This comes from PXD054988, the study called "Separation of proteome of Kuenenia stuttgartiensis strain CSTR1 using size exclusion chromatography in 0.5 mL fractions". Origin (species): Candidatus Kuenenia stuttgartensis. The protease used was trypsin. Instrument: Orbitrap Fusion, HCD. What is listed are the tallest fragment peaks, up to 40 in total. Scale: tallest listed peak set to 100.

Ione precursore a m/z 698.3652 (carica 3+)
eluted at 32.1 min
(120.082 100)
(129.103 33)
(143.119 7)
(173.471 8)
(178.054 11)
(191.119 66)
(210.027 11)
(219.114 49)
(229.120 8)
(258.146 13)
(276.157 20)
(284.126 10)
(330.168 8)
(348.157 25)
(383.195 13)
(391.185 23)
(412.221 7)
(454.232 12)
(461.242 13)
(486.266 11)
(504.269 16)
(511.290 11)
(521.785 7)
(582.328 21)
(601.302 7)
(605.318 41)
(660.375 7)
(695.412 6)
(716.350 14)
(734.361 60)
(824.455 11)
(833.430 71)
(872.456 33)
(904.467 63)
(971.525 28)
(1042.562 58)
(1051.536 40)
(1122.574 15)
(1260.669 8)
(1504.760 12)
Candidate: AFELKPGEVAFAVETLDEK - confident
Explained intensity: 90%
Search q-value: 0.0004
From protein: Peptidyl-prolyl cis-trans isomerase ppiD (ppiD, Q1Q206)
Location: 508-526
Neutral mass: 2092.074 Da
Order not fixed by the main ion series: A1-F2, P6-E8, E18-K19
Fragment annotation:
| m/z | ion |
|---|---|
| 276.157 | y2 |
| 391.185 | y3 |
| 504.269 | y4 |
| 605.318 | y5 |
| 734.361 | y6 |
| 833.430 | y7 |
| 904.467 | y8 |
| 1051.536 | y9 |
| 1122.574 | y10 |
| 1504.760 | y14 |
| 219.114 | b2 |
| 348.157 | b3 |
| 461.242 | b4 |
| 872.456 | b8 |
| 971.525 | b9 |
| 486.266 | b9 2+ |
| 1042.562 | b10 |
| 521.785 | b10 2+ |
| 1260.669 | b12 |
| 129.103 | y1-H2O |
| 258.146 | y2-H2O |
| 716.350 | y6-H2O |
| 191.119 | a2 |
| 229.120 | int(EV) |
| 284.126 | int(PGE) |
| 330.168 | int(VET) |
| 383.195 | int(PGEV) |
| 412.221 | int(KPGE) |
| 454.232 | int(PGEVA) |
| 601.302 | int(PGEVAF) |
| 120.082 | imm(F) |